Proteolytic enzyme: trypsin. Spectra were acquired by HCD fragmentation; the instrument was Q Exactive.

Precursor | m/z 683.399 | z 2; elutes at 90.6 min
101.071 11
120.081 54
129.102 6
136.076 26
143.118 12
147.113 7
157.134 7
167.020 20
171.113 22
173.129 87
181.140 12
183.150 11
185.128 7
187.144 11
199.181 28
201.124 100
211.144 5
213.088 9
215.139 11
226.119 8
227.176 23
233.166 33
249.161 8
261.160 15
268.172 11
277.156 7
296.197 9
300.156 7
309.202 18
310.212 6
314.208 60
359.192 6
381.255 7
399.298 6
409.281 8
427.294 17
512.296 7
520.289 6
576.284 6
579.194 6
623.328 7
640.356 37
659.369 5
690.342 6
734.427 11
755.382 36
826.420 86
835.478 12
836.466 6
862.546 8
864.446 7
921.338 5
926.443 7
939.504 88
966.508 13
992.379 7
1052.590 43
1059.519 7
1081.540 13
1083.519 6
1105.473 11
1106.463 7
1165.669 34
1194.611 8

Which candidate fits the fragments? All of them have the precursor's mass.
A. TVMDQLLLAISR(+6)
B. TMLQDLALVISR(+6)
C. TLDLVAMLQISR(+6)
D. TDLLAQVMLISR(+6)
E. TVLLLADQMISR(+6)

Answer: E
Totals of matched b and y ions: 5 for A, 3 for B, 4 for C, 3 for D and 13 for E.

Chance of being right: 99%
Peak annotations:
* 181.140 = y1
* 268.172 = y2
* 381.255 = y3
* 512.296 = y4
* 640.356 = y5
* 755.382 = y6
* 826.420 = y7
* 939.504 = y8
* 1052.590 = y9
* 1165.669 = y10
* 201.124 = b2
* 314.208 = b3
* 427.294 = b4
* 623.328 = y5-NH3
* 296.197 = b3-H2O
* 409.281 = b4-H2O
* 173.129 = a2
* 399.298 = a4
* 157.134 = int LA-CO
* 185.128 = int LA
* 199.181 = int LL-CO
* 227.176 = int LL
* 300.156 = int LAD
* 101.071 = imm Q